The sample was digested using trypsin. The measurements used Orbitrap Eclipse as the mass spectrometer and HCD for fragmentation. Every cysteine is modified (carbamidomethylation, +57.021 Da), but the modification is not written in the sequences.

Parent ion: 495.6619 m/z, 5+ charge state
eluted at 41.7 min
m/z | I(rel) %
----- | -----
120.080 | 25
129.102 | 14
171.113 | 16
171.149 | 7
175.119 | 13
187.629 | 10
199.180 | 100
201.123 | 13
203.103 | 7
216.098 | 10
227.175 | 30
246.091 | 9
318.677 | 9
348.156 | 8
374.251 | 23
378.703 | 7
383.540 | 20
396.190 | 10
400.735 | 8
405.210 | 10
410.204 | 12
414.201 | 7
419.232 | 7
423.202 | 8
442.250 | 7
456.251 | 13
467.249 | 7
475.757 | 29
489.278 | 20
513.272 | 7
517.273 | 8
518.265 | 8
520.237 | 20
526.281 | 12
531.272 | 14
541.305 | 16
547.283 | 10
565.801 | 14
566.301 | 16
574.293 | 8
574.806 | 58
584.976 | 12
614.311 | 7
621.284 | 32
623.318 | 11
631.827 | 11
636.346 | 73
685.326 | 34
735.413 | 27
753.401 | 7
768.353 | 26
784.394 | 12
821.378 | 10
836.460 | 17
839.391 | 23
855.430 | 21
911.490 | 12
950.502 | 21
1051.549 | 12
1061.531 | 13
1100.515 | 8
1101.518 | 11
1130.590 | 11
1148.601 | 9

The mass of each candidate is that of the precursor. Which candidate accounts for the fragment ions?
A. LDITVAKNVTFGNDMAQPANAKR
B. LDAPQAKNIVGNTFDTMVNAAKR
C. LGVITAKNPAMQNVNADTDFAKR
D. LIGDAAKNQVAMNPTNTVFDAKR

D = LIGDAAKNQVAMNPTNTVFDAKR. Tally of matched b and y ions: 3 for A, 3 for B, 7 for C and 19 for D.

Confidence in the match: 99%
Interpreted peaks: 120.080 -> imm. F, 171.113 -> internal IG, 175.119 -> y1, 187.629 -> y3^2+, 199.180 -> a2, 201.123 -> internal TV, 216.098 -> internal TN, 227.175 -> b2, 246.091 -> internal MN, 318.677 -> y5^2+, 374.251 -> y3, 383.540 -> y10^3+, 414.201 -> internal PTNT, 456.251 -> b9^2+, 475.757 -> y8^2+, 489.278 -> y4, 517.273 -> y9-H2O^2+, 526.281 -> y9^2+, 565.801 -> y10-H2O^2+, 566.301 -> y10-H2O^2+ isotope, 574.806 -> y10^2+, 623.318 -> y11-NH3^2+, 631.827 -> y11^2+, 636.346 -> y5, 735.413 -> y6, 836.460 -> y7, 911.490 -> b9, 950.502 -> y8, 1051.549 -> y9, 1130.590 -> y10-H2O, 1148.601 -> y10